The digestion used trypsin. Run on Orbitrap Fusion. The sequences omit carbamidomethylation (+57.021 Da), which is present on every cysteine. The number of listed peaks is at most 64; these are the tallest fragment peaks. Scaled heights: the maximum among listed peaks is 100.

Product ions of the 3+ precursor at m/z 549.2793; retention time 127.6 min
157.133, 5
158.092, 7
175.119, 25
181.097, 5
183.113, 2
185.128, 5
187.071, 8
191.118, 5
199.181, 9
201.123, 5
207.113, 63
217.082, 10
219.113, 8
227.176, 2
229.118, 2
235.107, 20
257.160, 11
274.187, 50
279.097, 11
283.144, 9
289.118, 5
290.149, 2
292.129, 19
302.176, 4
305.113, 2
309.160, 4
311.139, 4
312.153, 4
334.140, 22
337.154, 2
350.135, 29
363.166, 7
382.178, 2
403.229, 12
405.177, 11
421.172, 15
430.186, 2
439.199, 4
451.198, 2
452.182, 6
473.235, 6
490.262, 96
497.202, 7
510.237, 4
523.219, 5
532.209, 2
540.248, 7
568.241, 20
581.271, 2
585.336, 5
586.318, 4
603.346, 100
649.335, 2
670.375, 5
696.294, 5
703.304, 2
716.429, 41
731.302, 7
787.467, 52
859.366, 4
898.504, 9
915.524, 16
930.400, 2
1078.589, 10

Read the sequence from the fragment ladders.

Taking the precursor at m/z 549.2793 with its charge of 3+, we get a neutral mass of 1644.816 Da.

For the y series, read from the C-terminus and start from water plus a proton (19.018):
y1 175.119: +156.101 = R
y2 274.187: +99.068 = V
y3 403.229: +129.042 = E
y4 490.262: +87.033 = S
y5 603.346: +113.084 = L/I
y6 716.429: +113.083 = L/I
y7 787.467: +71.038 = A
y8 915.524: +128.057 = Q
y9 1078.589: +163.065 = Y
Subtract the last y ion from the whole peptide (MH+): 567.23 = unidentified residues

b ladder from the N-terminus, baseline proton = 1.007:
b2 235.107: +234.100 = tentatively A + Y, or F + S, or H + P, order unknown
b3 350.135: +115.028 = D
b4 421.172: +71.037 = A
b5 568.241: +147.069 = F
b6 731.302: +163.061 = Y
b7 859.366: +128.064 = Q
b8 930.400: +71.034 = A

These steps get as far as (234.100 Da)DAFYQALLSEVR, leaving the gaps open. L stands for leucine or isoleucine, which have the same mass.

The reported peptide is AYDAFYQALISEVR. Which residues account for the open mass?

AY accounts for the 234.100 gap (calc. 234.100).
Its calculated mass is 1644.815 Da, and the precursor gives 1644.816.

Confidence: 99%
Peak identities:
m/z 157.133: internal AL-CO
m/z 158.092: y1-NH3
m/z 175.119: y1
m/z 183.113: internal IS-H2O
m/z 185.128: internal AL
m/z 187.071: internal DA
m/z 191.118: internal AF-CO
m/z 199.181: internal LI-CO
m/z 201.123: internal IS
m/z 207.113: a2
m/z 217.082: internal SE
m/z 219.113: internal AF
m/z 227.176: internal LI
m/z 229.118: internal EV
m/z 235.107: b2
m/z 257.160: y2-NH3
m/z 274.187: y2
m/z 279.097: internal YD
m/z 283.144: internal FY-CO
m/z 292.129: internal YQ
m/z 302.176: y5++
m/z 311.139: internal FY
m/z 334.140: internal DAF
m/z 350.135: b3
m/z 363.166: internal YQA
m/z 382.178: internal AFY
m/z 403.229: y3
m/z 421.172: b4
m/z 439.199: internal FYQ
m/z 473.235: y4-NH3
m/z 490.262: y4
m/z 497.202: internal YDAF
m/z 510.237: internal AFYQ
m/z 540.248: a5
m/z 568.241: b5
m/z 585.336: y5-H2O
m/z 586.318: y5-NH3
m/z 603.346: y5
m/z 703.304: a6
m/z 716.429: y6
m/z 731.302: b6
m/z 787.467: y7
m/z 859.366: b7
m/z 898.504: y8-NH3
m/z 915.524: y8
m/z 930.400: b8
m/z 1078.589: y9